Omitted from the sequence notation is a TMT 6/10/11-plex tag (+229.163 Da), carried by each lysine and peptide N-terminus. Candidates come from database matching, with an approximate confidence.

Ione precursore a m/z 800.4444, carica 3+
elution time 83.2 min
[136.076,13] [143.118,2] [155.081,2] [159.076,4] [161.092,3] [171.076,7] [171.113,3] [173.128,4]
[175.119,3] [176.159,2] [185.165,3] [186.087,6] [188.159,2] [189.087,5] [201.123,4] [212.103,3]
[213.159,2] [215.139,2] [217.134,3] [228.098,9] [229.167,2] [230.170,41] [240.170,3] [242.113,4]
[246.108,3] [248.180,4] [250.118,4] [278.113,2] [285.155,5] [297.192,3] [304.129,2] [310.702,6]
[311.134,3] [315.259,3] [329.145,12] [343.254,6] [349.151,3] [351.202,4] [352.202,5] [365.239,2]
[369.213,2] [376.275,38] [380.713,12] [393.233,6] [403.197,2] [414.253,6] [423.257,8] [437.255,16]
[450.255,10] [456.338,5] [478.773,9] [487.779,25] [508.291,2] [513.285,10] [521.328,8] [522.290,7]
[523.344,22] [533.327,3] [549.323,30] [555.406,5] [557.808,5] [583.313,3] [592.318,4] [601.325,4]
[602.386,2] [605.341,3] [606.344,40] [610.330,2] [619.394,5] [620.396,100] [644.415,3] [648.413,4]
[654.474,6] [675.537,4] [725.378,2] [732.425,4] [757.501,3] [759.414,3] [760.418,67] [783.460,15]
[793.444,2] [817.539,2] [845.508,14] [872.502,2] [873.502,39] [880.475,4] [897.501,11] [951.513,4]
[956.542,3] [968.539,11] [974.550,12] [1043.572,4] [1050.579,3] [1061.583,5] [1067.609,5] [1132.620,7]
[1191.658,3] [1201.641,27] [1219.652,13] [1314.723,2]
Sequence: YGVGPGITSASIVANYPFK
Est. probability: 0.99
PTMs: only the fixed ones | Elemental formula: C107[13C]8H177N23[15N]2O30 | Share of listed intensity explained: 74% | Bond coverage: 17 of 18 | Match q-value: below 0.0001 | Taxon: Equus caballus | Order not fixed by the main ion series: P5-G6
Annotation:
  136.08 Y immonium
  143.12 internal GI-CO
  155.08 internal GP
  159.08 internal SA
  161.09 internal TS-CO
  171.08 internal TS-H2O
  171.11 internal GI
  173.13 internal SI-CO
  185.17 internal IV-CO
  186.09 internal AN
  189.09 internal TS
  201.12 internal SI
  212.10 internal GPG
  213.16 internal IV
  215.14 internal IT
  228.10 internal SAS-H2O
  230.17 intact tag
  246.11 internal SAS
  250.12 internal NY-CO
  278.11 internal NY
  285.16 internal VAN
  310.70 y3 2+
  349.15 internal ANY
  365.24 a1
  369.21 internal PGIT
  376.28 y1
  393.23 b1
  450.26 b2
  521.33 a3
  523.34 y2
  549.32 b3
  602.39 y3-H2O
  606.34 b4
  620.40 y3
  732.43 a6
  760.42 b6
  783.46 y4
  845.51 a7
  873.50 b7
  880.48 y5-NH3
  897.50 y5
  951.51 y6-NH3
  956.54 b8-H2O
  968.54 y6
  974.55 b8
  1043.57 b9-H2O
  1050.58 y7-NH3
  1061.58 b9
  1067.61 y7
  1132.62 b10
  1191.66 a11
  1201.64 b11-H2O
  1219.65 b11
  1314.72 b12-H2O

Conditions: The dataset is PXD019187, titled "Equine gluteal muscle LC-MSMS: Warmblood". The biological material was derived from Equus caballus. Snap-frozen gluteal muscle in RIPA buffer; FASP trypsin digest; C18 desalting; TMT10 labelling, pooled; OFFGEL fractionation into 12 fractions; EASY-nLC 1200 C18 nano-LC; Q Exactive HF-X, top 20 HCD. Sample conditions: strain: Warmblood; material: gluteus medius muscle; mixed groups: myofibrillar myopathy and control horses in one TMT10 set; extract: RIPA buffer protein extract, tryptic peptides. The proteins underwent trypsin digestion.